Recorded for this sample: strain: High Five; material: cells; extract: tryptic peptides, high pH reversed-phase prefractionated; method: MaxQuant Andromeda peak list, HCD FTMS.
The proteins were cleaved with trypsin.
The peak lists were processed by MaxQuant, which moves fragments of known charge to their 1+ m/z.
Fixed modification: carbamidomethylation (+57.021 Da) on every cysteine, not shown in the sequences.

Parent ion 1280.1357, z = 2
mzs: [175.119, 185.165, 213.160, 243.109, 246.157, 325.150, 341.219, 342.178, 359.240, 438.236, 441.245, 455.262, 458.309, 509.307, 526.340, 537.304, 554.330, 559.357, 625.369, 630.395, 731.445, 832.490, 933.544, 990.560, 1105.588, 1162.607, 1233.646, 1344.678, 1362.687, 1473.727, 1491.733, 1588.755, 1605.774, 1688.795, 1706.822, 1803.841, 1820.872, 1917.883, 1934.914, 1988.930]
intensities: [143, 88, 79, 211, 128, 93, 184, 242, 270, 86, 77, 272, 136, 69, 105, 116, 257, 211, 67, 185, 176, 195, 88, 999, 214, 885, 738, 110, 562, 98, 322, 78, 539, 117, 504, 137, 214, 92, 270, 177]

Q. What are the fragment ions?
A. y10 (990.560), y12 (1162.607), y13 (1233.646), y14 (1362.687), y16 (1605.774), y17 (1706.822), y15 (1491.733), b4 (455.262), y3 (359.240), y19 (1934.914), b5 (554.330), int(VQN) (342.178), y11 (1105.588), y18 (1820.872), int(QN) (243.109), y5 (559.357), y8 (832.490), y6 (630.395), b3 (341.219), y20-NH3 (1988.930), y7 (731.445), y1 (175.119), y18-NH3 (1803.841), y4 (458.309), y2 (246.157), b5-NH3 (537.304), y14-H2O (1344.678), a5 (526.340), y15-H2O (1473.727), y19-NH3 (1917.883), y9 (933.544), a2 (185.165), b4-NH3 (438.236), b2 (213.160), y16-NH3 (1588.755), int(VQNV) (441.245), b6 (625.369)

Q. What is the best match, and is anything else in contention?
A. LVQNVANNTNEEAGDGTTTATVLAR
Confidence: 99%
Also possible: nothing close

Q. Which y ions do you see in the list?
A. y1, y2, y3, y4, y5, y6, y7, y8, y9, y10, y11, y12, y13, y14, y15, y16, y17, y18 and y19.

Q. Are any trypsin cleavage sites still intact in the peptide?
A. Count: 0.

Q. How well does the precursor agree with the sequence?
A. A theoretical m/z of 1280.1359 puts the error at -0.2 ppm.